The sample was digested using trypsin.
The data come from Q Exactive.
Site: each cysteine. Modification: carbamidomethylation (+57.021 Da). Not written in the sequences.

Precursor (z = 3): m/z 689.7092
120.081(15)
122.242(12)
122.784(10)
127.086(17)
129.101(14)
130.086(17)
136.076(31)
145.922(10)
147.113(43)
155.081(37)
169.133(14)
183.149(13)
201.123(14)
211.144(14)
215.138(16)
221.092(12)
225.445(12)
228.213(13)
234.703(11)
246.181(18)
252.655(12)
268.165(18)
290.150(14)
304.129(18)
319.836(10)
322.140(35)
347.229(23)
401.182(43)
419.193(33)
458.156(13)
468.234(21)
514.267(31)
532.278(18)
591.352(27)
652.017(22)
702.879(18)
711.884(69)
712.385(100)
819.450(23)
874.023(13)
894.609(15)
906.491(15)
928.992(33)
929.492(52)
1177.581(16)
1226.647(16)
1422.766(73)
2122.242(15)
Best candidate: IPGYTIPVANIEVSPFTVK with a sodium ion in place of a proton (+21.982 Da) (unlocalised)
Assignment confidence: 90%
Measured neutral mass: 2066.106 Da
Peaks accounted for:
y13^2 M+1: 712.385
y13: 1422.766
y13^2: 711.884
y17^2 M+1: 929.492
y1: 147.113
internal-PG: 155.081
internal-GYT: 322.140
y17^2: 928.992
internal-PGYT: 419.193
b5-18: 514.267
imm Y: 136.076
y5: 591.352
y3: 347.229
y18^3: 652.017
b3: 268.165
internal-GYT-18: 304.129
y2: 246.181
b5: 532.278
y13-18^2: 702.879
internal-PG-28: 127.086
y1-17: 130.086
internal-TI: 215.138
y11: 1226.647
imm F: 120.081
internal-TV: 201.123
b2: 211.144
y1-18: 129.101
a2: 183.149
internal-GY: 221.092